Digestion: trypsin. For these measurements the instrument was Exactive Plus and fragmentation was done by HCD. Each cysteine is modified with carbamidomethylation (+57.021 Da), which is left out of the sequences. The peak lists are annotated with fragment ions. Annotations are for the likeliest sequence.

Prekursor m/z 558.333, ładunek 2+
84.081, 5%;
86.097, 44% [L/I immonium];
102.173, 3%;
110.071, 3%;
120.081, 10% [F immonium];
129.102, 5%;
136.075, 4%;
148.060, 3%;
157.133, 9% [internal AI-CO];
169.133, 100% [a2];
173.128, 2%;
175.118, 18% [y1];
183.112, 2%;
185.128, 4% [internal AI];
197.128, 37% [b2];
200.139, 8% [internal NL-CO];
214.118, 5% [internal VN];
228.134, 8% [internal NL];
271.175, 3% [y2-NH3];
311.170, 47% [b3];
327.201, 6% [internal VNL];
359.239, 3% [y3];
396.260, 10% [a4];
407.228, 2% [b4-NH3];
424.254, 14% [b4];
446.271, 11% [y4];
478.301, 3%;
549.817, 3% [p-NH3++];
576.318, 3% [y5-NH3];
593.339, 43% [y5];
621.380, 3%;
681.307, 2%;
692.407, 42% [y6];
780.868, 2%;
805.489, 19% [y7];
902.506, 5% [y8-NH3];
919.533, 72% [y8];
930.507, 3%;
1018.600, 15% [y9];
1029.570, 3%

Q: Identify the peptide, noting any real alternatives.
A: PVNLVFSAIR (99%)

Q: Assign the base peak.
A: m/z 169.133 is labelled a2, which refers to the first 2 residues (PV), charge 1+, minus CO.

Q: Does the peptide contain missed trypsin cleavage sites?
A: Missed sites: 0.

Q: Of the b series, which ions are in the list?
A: b2, b3 and b4.

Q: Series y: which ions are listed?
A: y1, y3, y4, y5, y6, y7, y8 and y9.